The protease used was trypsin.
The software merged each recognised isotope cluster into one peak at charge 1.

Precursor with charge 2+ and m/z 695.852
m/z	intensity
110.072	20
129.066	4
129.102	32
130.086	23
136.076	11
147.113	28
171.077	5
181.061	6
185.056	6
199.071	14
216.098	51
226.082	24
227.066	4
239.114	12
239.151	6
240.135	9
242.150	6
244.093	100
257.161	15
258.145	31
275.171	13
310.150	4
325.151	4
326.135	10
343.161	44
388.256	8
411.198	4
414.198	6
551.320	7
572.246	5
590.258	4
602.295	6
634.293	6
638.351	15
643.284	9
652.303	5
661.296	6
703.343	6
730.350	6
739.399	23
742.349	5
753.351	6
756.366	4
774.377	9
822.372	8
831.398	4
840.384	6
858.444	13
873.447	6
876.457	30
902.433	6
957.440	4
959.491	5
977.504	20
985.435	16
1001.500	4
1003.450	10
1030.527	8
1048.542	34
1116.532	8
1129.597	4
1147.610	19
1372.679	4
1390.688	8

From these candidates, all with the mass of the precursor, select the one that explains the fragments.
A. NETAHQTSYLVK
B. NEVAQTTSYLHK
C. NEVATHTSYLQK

C; NEVATHTSYLQK. A count of matched b and y ions gives 3 for A, 8 for B and 18 for C.

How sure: 99%
Fragment matches: 110.07 = imm. H, 129.10 = y1-H2O, 130.09 = y1-NH3, 136.08 = imm. Y, 147.11 = y1, 216.10 = a2, 226.08 = b2-H2O, 227.07 = b2-NH3, 239.11 = int TH, 242.15 = int LQ, 244.09 = b2, 257.16 = y2-H2O, 258.15 = y2-NH3, 275.17 = y2, 310.15 = int ATH, 325.15 = b3-H2O, 326.14 = b3-NH3, 343.16 = b3, 388.26 = y3, 411.20 = int ATHT, 414.20 = b4, 551.32 = y4, 634.29 = b6-H2O, 638.35 = y5, 652.30 = b6, 739.40 = y6, 753.35 = b7, 822.37 = b8-H2O, 840.38 = b8, 858.44 = y7-H2O, 876.46 = y7, 959.49 = y8-H2O, 977.50 = y8, 985.44 = b9-H2O, 1003.45 = b9, 1030.53 = y9-H2O, 1048.54 = y9, 1116.53 = b10, 1129.60 = y10-H2O, 1147.61 = y10, 1390.69 = p